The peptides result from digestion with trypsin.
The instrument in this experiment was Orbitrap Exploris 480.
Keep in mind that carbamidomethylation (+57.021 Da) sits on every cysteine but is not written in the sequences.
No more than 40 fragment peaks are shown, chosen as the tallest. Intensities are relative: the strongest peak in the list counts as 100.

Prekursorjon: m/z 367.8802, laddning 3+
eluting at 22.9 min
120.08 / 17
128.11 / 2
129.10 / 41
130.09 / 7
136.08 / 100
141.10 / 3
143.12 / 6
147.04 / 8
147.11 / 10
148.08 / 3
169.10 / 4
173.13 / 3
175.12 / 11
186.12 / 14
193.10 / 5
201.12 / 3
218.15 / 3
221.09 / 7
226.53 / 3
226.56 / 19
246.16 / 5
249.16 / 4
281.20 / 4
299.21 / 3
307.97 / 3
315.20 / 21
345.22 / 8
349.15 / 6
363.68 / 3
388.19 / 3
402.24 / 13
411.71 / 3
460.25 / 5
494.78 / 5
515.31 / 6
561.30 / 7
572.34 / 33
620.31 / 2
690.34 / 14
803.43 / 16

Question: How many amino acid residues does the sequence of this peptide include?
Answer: Residue count: 10.

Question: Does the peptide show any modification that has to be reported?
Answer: Modifications to report: none.

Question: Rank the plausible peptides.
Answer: IGKIETDVAR - 99%

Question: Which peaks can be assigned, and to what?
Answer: 141.10 -> b3-H2O++; 143.12 -> a2; 175.12 -> y1; 246.16 -> y2; 281.20 -> b3-H2O; 299.21 -> b3; 345.22 -> y3; 460.25 -> y4; 494.78 -> y9++; 561.30 -> y5; 690.34 -> y6; 803.43 -> y7

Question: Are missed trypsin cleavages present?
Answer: 1 found, after K3.

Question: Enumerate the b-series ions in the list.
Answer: b3.